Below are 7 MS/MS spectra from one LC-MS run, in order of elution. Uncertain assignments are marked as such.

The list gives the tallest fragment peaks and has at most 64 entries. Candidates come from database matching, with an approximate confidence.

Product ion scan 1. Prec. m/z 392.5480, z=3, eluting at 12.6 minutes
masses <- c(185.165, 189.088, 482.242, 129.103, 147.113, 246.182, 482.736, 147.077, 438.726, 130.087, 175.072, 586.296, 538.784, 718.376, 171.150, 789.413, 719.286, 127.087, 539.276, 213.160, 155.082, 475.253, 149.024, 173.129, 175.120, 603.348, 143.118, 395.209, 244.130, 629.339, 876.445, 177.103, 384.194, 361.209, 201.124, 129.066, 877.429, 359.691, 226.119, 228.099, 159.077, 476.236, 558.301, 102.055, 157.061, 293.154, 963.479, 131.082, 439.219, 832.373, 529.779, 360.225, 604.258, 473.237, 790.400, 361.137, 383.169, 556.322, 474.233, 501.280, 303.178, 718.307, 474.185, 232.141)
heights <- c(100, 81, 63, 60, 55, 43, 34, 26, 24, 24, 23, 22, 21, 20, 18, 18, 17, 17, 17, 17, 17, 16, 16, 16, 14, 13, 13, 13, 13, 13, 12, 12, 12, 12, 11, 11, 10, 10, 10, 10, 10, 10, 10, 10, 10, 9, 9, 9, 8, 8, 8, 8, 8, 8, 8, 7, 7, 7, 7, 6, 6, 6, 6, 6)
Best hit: VLSSADKNN(deam)VK (80%); VLSSADKN(deam)NVK (20%)
Measured neutral mass: 1174.622 Da
Fragment ions (top candidate): 129.103 -> y1-H2O, 130.087 -> y1-NH3, 131.082 -> int(SA-CO), 147.077 -> int(SS-CO), 147.113 -> y1, 157.061 -> int(SS-H2O), 159.077 -> int(SA), 173.129 -> int(LS-CO), 175.072 -> int(SS), 185.165 -> a2, 201.124 -> int(LS), 213.160 -> b2, 244.130 -> int(DK), 246.182 -> y2, 359.691 -> y6²⁺, 361.137 -> int(SSAD), 361.209 -> y3, 395.209 -> y7²⁺, 438.726 -> y8²⁺, 473.237 -> y9-H2O²⁺, 475.253 -> y4, 482.242 -> y9²⁺, 529.779 -> y10-H2O²⁺, 538.784 -> y10²⁺, 603.348 -> y5, 718.376 -> y6, 789.413 -> y7, 876.445 -> y8, 963.479 -> y9

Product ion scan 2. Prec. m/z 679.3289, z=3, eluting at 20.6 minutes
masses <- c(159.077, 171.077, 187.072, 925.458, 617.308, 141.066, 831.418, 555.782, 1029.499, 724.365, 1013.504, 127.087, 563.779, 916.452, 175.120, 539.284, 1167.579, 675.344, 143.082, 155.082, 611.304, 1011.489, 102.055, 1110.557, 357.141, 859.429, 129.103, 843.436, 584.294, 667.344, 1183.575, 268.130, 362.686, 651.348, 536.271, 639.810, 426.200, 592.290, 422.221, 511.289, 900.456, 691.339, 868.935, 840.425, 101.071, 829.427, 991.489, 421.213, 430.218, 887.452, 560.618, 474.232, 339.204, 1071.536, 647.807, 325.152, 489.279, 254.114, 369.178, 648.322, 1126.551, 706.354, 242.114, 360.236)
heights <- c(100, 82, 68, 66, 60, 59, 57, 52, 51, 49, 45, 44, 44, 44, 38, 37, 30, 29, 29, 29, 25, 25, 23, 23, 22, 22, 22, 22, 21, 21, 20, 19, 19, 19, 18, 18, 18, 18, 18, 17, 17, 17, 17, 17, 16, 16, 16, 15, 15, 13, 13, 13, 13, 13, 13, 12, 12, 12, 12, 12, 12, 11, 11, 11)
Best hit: unassigned
Measured neutral mass: 2034.965 Da

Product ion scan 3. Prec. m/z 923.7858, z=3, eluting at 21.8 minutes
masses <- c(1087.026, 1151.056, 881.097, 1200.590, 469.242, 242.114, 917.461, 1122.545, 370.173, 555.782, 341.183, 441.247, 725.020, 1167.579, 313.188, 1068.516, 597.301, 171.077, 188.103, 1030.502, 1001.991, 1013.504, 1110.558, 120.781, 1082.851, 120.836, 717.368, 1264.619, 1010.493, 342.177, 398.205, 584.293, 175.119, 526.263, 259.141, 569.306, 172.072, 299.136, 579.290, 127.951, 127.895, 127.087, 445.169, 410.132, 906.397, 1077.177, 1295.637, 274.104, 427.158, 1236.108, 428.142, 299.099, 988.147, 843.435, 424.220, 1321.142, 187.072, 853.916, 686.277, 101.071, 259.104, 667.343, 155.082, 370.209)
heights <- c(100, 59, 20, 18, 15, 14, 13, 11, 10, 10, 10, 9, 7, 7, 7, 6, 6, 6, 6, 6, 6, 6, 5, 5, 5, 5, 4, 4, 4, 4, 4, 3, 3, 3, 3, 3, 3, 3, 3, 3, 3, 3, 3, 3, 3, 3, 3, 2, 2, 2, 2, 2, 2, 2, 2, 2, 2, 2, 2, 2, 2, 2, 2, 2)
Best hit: GAP(ox)GAVGAP(ox)GPAGATGDRGEAGPAGP(ox)AGPAGPR (10%); GAP(ox)GAVGAP(ox)GPAGATGDRGEAGPAGPAGP(ox)AGPR (10%); GAP(ox)GAVGAP(ox)GPAGATGDRGEAGPAGPAGPAGP(ox)R (10%); GAP(ox)GAVGAP(ox)GPAGATGDRGEAGP(ox)AGPAGPAGPR (10%)
Measured neutral mass: 2768.336 Da
Fragment ions (top candidate): 101.071 -> a2, 127.087 -> int(GP-CO), 155.082 -> int(GP), 171.077 -> int(P(ox)G), 175.119 -> y1, 187.072 -> int(GE), 242.114 -> b3, 274.104 -> int(TGD), 299.136 -> b4, 341.183 -> int(P(ox)GAV), 342.177 -> a5, 370.173 -> b5, 398.205 -> int(P(ox)GAVG), 441.247 -> a6, 469.242 -> b6, 526.263 -> b7, 569.306 -> a8, 579.290 -> b8-H2O, 597.301 -> b8, 717.368 -> y16²⁺, 853.916 -> y19²⁺, 881.097 -> y31³⁺, 1001.991 -> y23²⁺, 1030.502 -> y24²⁺, 1087.026 -> y25²⁺, 1122.545 -> y26²⁺, 1151.056 -> y27²⁺, 1200.590 -> y28²⁺, 1236.108 -> y29²⁺, 1264.619 -> y30²⁺, 1321.142 -> y31²⁺

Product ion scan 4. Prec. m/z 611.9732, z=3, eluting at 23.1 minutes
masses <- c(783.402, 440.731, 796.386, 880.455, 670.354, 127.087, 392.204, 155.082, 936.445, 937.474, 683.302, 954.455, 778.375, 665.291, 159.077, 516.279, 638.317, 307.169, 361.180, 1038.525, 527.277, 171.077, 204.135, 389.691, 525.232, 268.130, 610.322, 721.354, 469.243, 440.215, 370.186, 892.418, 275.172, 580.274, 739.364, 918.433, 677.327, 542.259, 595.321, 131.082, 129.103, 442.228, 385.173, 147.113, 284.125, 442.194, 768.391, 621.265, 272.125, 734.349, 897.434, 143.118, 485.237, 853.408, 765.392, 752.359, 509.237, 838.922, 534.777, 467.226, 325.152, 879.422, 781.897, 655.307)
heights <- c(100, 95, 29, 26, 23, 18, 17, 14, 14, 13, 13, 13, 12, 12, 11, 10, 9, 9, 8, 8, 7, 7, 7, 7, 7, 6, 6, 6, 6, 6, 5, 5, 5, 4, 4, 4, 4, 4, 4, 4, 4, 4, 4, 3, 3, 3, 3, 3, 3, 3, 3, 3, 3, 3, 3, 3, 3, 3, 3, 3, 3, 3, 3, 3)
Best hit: TGP(ox)P(ox)GPSGITGPP(ox)GPP(ox)GAAGK (75%)
Measured neutral mass: 1832.898 Da
Fragment ions: 127.087 -> int(GP-CO), 129.103 -> y1-H2O, 131.082 -> a2, 147.113 -> y1, 155.082 -> int(GP), 159.077 -> b2, 171.077 -> int(GP(ox)), 204.135 -> y2, 268.130 -> int(P(ox)GP), 272.125 -> b3, 275.172 -> y3, 284.125 -> int(GP(ox)P(ox)), 307.169 -> y7²⁺, 325.152 -> int(GPP(ox)G), 385.173 -> b4, 392.204 -> y9²⁺, 440.731 -> y10²⁺, 442.194 -> b5, 467.226 -> int(PP(ox)GAAG), 469.243 -> y11²⁺, 509.237 -> int(P(ox)GPP(ox)GA), 516.279 -> y6, 525.232 -> int(P(ox)P(ox)GPSG), 655.307 -> a8, 665.291 -> b8-H2O, 670.354 -> y8, 683.302 -> b8, 768.391 -> a9, 778.375 -> b9-H2O, 781.897 -> y18²⁺, 783.402 -> y9, 796.386 -> b9, 879.422 -> b10-H2O, 880.455 -> y10, 897.434 -> b10, 936.445 -> b11-H2O, 937.474 -> y11, 954.455 -> b11, 1038.525 -> y12

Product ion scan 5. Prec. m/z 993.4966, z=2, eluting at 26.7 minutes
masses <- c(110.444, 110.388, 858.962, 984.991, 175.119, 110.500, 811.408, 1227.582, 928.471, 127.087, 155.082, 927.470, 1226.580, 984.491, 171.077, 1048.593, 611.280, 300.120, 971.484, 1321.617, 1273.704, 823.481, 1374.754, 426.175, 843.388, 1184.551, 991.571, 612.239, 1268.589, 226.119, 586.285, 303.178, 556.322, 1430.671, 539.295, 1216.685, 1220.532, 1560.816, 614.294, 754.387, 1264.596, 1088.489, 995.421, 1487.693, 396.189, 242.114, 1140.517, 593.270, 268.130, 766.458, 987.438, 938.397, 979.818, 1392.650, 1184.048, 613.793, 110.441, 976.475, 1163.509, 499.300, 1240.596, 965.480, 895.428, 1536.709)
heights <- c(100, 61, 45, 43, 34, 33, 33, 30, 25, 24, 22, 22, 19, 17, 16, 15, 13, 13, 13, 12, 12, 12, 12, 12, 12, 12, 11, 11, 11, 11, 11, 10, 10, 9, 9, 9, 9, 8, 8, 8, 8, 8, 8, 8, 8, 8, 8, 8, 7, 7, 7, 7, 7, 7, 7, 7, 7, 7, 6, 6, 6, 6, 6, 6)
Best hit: N(-nh3)GDRGETGPAGPAGPIGPVGAR (70%)
Measured neutral mass: 1984.979 Da
Fragment ions: 175.119 -> y1, 226.119 -> int(GPA), 303.178 -> y3, 426.175 -> b4, 499.300 -> y5, 539.295 -> y6-NH3, 556.322 -> y6, 612.239 -> b6, 766.458 -> y8, 823.481 -> y9, 858.962 -> y19²⁺, 938.397 -> b10, 984.491 -> prec-H2O²⁺, 984.991 -> prec-NH3²⁺, 991.571 -> y11, 995.421 -> b11, 1048.593 -> y12, 1163.509 -> b13, 1216.685 -> y14, 1220.532 -> b14, 1273.704 -> y15, 1374.754 -> y16, 1430.671 -> b16, 1487.693 -> b17, 1560.816 -> y18

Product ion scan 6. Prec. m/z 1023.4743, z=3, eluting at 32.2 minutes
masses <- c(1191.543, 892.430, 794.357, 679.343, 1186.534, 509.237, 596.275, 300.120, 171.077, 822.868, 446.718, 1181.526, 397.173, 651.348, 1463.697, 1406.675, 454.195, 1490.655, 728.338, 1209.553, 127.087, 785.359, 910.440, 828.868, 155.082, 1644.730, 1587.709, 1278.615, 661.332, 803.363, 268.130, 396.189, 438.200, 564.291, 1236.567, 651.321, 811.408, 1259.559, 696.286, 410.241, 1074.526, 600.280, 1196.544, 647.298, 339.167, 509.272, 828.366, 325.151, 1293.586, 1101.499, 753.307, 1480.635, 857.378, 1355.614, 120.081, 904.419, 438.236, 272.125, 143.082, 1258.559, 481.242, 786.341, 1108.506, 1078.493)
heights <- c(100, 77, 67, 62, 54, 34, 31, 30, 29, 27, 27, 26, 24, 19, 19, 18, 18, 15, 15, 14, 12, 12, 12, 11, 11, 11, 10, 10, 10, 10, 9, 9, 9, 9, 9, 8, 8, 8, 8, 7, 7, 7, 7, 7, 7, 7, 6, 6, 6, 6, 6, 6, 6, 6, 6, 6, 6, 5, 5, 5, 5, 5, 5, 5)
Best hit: GLP(ox)GPP(ox)GAP(ox)GPQGFQGPP(ox)GEPGEPGASGPMGPR (35%)
Measured neutral mass: 3067.401 Da
Fragment ions: 120.081 -> imm F, 127.087 -> int(GP-CO), 143.082 -> int(P(ox)G-CO), 155.082 -> int(GP), 171.077 -> int(P(ox)G), 268.130 -> int(P(ox)GP), 300.120 -> int(P(ox)GE), 325.151 -> int(GPP(ox)G), 339.167 -> int(PP(ox)GA), 396.189 -> int(P(ox)GPQ), 397.173 -> int(PP(ox)GE), 410.241 -> a5, 438.200 -> int(P(ox)GPP(ox)G), 438.236 -> b5, 454.195 -> int(P(ox)GEPG), 509.237 -> int(P(ox)GPP(ox)GA), 600.280 -> int(P(ox)GPQGF), 651.348 -> a8, 661.332 -> b8-H2O, 679.343 -> b8, 1074.526 -> b12, 1101.499 -> y23-H2O²⁺, 1186.534 -> y25-H2O²⁺, 1278.615 -> b14, 1355.614 -> y29-H2O²⁺, 1406.675 -> b15, 1463.697 -> b16

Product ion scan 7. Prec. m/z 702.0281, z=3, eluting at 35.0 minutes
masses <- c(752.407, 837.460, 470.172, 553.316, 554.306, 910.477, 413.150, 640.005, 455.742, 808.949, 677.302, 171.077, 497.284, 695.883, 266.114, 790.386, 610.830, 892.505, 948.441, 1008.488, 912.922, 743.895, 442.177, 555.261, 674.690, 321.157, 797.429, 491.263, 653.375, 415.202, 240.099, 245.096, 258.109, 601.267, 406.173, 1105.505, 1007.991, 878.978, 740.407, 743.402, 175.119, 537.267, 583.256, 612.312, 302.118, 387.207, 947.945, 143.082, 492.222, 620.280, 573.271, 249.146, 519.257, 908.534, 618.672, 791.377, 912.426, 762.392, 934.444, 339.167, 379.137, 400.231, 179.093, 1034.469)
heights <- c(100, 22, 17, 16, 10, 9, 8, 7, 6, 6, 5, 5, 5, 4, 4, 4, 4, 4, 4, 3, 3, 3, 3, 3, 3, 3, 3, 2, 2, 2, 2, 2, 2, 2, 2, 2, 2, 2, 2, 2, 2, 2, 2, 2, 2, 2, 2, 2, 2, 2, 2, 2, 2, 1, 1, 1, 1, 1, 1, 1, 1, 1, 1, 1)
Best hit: EGPM(ox)GLP(ox)GIDGRPGPIGPAGAR (35%)
Measured neutral mass: 2103.062 Da
Fragment ions: 143.082 -> int(P(ox)G-CO), 171.077 -> int(P(ox)G), 175.119 -> y1, 245.096 -> int(PM(ox)), 266.114 -> b3-H2O, 302.118 -> int(GPM(ox)), 413.150 -> b4-H2O, 415.202 -> int(PM(ox)GL), 470.172 -> b5-H2O, 537.267 -> b6-CH4SO, 553.316 -> y12²⁺, 573.271 -> a6, 583.256 -> b6-H2O, 601.267 -> b6, 610.830 -> y13²⁺, 612.312 -> int(P(ox)GIDGR), 640.005 -> y20³⁺, 695.883 -> y15²⁺, 743.402 -> y16-H2O²⁺, 743.895 -> y16-NH3²⁺, 752.407 -> y16²⁺, 808.949 -> y17²⁺, 837.460 -> y18²⁺, 892.505 -> y10

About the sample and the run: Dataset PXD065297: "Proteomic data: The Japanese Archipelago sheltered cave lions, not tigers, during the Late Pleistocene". Large felid subfossils from the Japanese Archipelago, long assumed to be tigers, were examined by ancient DNA, palaeoproteomics and radiocarbon dating to resolve their identity. Palaeoproteomics checked ancient bone peptides for lion- or tiger-diagnostic variants, using reference proteomes generated from bones of a modern museum lion and tiger; these runs are the modern reference specimens. Modern bone powder (20 mg) incubated in 50 mM ammonium bicarbonate at 65 °C, BCA-quantified, 20 µg digested overnight with trypsin, C18 StageTip cleanup; nanoLC C18 15 cm column, 77-min gradient, Orbitrap DDA. The enzyme used for digestion was trypsin. Fragmentation by HCD; spectra measured on Orbitrap Exploris 480.